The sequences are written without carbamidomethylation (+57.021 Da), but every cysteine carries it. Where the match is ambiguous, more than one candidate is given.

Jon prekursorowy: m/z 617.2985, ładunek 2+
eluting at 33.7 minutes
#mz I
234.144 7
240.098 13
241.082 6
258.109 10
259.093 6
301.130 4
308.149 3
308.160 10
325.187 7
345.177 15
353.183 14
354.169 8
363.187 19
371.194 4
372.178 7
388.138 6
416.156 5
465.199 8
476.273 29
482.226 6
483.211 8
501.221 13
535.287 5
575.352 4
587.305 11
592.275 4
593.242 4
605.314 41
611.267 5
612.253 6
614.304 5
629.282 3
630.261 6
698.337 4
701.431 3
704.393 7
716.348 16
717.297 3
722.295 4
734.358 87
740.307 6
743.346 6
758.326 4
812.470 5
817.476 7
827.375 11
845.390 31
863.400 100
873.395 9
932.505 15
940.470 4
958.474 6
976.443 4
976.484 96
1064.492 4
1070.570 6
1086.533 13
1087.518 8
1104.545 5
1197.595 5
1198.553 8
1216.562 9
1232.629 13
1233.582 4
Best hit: EQLEEELESK
Estimated probability: 99%
PTMs: none | Chemical formula: C51H84N12O23 | Monoisotopic mass: 1232.5772 Da | Bond coverage: 8 of 9 | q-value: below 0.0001 | Neutral mass: 1232.582 Da
Matched peaks:
| m/z | ion |
|---|---|
| 234.144 | y(2) |
| 363.187 | y(3) |
| 476.273 | y(4) |
| 605.314 | y(5) |
| 734.358 | y(6) |
| 863.400 | y(7) |
| 976.484 | y(8) |
| 1104.545 | y(9) |
| 258.109 | b(2) |
| 371.194 | b(3) |
| 629.282 | b(5) |
| 758.326 | b(6) |
| 345.177 | y(3)-H2O |
| 587.305 | y(5)-H2O |
| 716.348 | y(6)-H2O |
| 845.390 | y(7)-H2O |
| 958.474 | y(8)-H2O |
| 1086.533 | y(9)-H2O |
| 1087.518 | y(9)-NH3 |
| 240.098 | b(2)-H2O |
| 241.082 | b(2)-NH3 |
| 353.183 | b(3)-H2O |
| 354.169 | b(3)-NH3 |
| 482.226 | b(4)-H2O |
| 483.211 | b(4)-NH3 |
| 611.267 | b(5)-H2O |
| 612.253 | b(5)-NH3 |
| 740.307 | b(6)-H2O |
| 1233.582 | p |
| 259.093 | int(EE) |
| 372.178 | int(LEE) |
| 388.138 | int(EEE) |
| 501.221 | int(LEEE) |
Probable second peptide in the scan: YHDIEISSIR [z=2] - b(2) 301.130, b(3) 416.156, y(5) 575.352, y(6) 704.393, y(7) 817.476, y(8) 932.505

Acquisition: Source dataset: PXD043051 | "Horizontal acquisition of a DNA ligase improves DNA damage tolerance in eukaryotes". Organism(s): Adineta vaga. Soluble protein extraction by Dounce lysis, dialysis, FASP tryptic digestion, nanoUHPLC (C18 25 cm) on timsTOF Pro (Bruker) nanoLC-MS/MS. Experimental condition: material: whole animal soluble protein extract. Protein cleavage by trypsin. Data acquired on timsTOF Pro.